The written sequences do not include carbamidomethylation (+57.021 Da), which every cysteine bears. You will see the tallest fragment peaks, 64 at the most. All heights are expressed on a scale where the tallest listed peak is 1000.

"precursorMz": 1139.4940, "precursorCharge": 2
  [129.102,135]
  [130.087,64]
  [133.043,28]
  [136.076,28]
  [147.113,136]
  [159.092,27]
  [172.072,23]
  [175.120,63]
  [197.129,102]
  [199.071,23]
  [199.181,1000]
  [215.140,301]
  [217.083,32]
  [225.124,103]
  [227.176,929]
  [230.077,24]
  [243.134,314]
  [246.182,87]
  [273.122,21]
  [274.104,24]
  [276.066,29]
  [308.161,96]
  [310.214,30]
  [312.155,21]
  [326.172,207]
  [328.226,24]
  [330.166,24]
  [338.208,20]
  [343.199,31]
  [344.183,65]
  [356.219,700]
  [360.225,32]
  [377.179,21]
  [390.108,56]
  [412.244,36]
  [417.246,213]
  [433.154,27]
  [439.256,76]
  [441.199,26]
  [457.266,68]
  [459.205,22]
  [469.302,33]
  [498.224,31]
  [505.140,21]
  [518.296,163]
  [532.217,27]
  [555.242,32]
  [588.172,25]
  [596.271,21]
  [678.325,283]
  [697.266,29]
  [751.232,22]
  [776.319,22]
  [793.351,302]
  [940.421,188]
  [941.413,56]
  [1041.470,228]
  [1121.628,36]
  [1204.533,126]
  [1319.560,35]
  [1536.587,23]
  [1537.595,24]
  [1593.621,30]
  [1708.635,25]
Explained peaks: 147.113 -> y1, 246.182 -> y2, 360.225 -> y3, 417.246 -> y4, 518.296 -> y5, 678.325 -> y6, 793.351 -> y7, 940.421 -> y8, 1041.470 -> y9, 1204.533 -> y10, 1319.560 -> y11, 1593.621 -> y14, 227.176 -> b2, 356.219 -> b3, 469.302 -> b4, 129.102 -> y1-18, 130.087 -> y1-17, 343.199 -> y3-17, 776.319 -> y7-17, 338.208 -> b3-18, 199.181 -> a2, 328.226 -> a3, 172.072 -> internal-GN, 197.129 -> internal-LT-18, 199.071 -> internal-TD-18, 215.140 -> internal-LT, 217.083 -> internal-TD, 225.124 -> internal-IE-18, 230.077 -> internal-DGG, 243.134 -> internal-IE, 273.122 -> internal-TGN, 274.104 -> internal-TDG, 276.066 -> internal-CD, 312.155 -> internal-LTD-18, 326.172 -> internal-ELT-18, 330.166 -> internal-LTD, 344.183 -> internal-ELT, 390.108 -> internal-DGGC, 433.154 -> internal-CTGN, 457.266 -> internal-IELT, 133.043 -> C(cam) immonium, 136.076 -> Y immonium
Match: LIELTDGGCDYTFDCTGNVK
Confidence: probable
Elemental formula: C96H148N24O36S2
Monoisotopic mass: 2276.9929 Da
Precursor error: -8.6 ppm
Matched intensity: 89%
Backbone bonds with an ion: 15 of 19
Source protein: S-(hydroxymethyl)glutathione dehydrogenase (NCU06652, Q1K6M8)
Residues: 259-278
Species: Neurospora crassa
Precursor neutral mass: 2276.973 Da

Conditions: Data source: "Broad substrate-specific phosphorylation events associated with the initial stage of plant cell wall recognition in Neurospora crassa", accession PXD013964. The sample was taken from Neurospora crassa. The sample: strain: FGSC 2489; genotype: wild type; medium: Vogel's salts, pre-grown on 2% sucrose; treatment: D-xylose; dose: 2 mM; time: 2 minute. Digestion protease: trypsin. MS instrument: Q Exactive.